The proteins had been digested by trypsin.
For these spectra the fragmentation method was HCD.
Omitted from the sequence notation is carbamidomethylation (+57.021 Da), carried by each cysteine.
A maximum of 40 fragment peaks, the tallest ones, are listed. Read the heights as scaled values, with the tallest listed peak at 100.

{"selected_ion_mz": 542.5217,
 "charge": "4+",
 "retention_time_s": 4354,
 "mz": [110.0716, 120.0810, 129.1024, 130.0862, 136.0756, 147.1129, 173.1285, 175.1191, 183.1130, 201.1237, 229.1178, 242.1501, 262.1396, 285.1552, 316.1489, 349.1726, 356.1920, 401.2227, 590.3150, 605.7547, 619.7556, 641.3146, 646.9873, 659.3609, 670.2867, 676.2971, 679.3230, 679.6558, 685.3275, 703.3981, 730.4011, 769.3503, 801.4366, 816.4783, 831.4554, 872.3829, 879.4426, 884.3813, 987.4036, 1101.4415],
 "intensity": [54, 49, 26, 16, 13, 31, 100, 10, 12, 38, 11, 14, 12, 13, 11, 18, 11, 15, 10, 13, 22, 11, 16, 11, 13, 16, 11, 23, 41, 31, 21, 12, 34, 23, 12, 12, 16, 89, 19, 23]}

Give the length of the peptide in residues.
A total of 18 residues.

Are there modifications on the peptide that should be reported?
Modifications to report: none.

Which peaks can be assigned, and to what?
147.1129: y1; 262.1396: y2; 349.1726: y3; 590.3150: y5; 703.3981: y6; 816.4783: y7; 646.9873: y16+++; 685.3275: y17+++; 229.1178: b2; 872.3829: b7; 676.2971: b11++; 129.1024: y1-H2O; 130.0862: y1-NH3; 201.1237: a2; 316.1489: internal ISD; 110.0716: H immonium

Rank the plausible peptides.
#1 LDNEREDLDNHLIQISDK, firm

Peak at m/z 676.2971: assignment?
The peak at m/z 676.2971 is the ion b11++, which here means the first 11 residues (LDNEREDLDNH), charge 2+.

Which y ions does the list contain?
y1, y2, y3, y5, y6, y7, y16 and y17.

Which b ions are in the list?
b2, b7 and b11.

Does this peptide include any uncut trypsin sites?
1 missed: after R5.